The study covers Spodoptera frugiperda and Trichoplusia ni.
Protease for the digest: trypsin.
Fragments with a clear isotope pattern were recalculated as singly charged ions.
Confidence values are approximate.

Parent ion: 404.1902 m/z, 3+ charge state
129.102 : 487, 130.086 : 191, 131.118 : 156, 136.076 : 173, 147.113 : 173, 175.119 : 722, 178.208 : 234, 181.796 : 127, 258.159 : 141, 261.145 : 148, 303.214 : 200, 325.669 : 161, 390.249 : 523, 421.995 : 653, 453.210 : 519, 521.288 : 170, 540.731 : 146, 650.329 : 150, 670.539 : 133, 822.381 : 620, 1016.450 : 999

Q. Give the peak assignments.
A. y(1) +R at 175.119, y(2) +K at 303.214, y(3) +S at 390.249, y(4) +M at 521.288, y(4)++ at 261.145, y(5) +E at 650.329, y(5)++ at 325.669, y(7) +GD at 822.381, y(9)-NH3++ at 540.731

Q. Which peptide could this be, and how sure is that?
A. LQM[Oxidation]GDEMSKR
Confidence: firm, 99%
Other contenders: none

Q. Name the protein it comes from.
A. Coactosin-like protein (LOC118277566, A0A9R0EY53, Spodoptera frugiperda), residues 131 to 140; the same sequence is also encoded elsewhere (other genes: 2).

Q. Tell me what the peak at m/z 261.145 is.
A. m/z 261.145 is labelled y(4)++, which refers to the last 4 residues (MSKR), charge 2+.

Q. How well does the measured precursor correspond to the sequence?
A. Referenced to the computed m/z of 404.1900, the error is +0.5 ppm.

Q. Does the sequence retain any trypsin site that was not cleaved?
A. Cleavage did not occur after K9; the total is 1.